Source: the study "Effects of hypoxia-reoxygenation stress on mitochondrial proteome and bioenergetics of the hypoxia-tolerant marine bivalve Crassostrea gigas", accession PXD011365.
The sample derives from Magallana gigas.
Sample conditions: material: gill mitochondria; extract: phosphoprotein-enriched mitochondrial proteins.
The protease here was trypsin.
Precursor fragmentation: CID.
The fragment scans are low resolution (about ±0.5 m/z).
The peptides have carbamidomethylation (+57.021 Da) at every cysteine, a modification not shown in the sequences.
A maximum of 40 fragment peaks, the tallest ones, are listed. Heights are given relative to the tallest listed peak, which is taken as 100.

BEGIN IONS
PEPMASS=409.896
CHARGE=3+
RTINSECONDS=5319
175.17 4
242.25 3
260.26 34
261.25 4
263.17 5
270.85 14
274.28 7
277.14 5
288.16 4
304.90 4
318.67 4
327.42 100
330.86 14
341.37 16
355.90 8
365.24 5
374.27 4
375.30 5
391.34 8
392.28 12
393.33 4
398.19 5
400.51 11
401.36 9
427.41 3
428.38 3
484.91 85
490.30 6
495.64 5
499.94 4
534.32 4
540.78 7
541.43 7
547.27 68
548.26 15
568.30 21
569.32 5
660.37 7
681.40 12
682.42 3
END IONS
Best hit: FLHGLIGDDIK
Confidence: high
Mods: none; Theoretical neutral mass: 1226.6659 Da; Backbone bonds with an ion: 7 of 10; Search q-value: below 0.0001; Residues the ladder does not order: L2-H3, G4-L5, I10-K11
Matched peaks: y2+ 260.26, y5++ 274.28, y6++ 330.86, b6++ 341.37, y3+ 375.30, b3+ 398.19, b9++ 484.91, y4+ 490.30, y10++ 540.78, y5+ 547.27, y5+ isotope 548.26, b5+ 568.30, b5+ isotope 569.32, y6+ 660.37, b6+ 681.40, b6+ isotope 682.42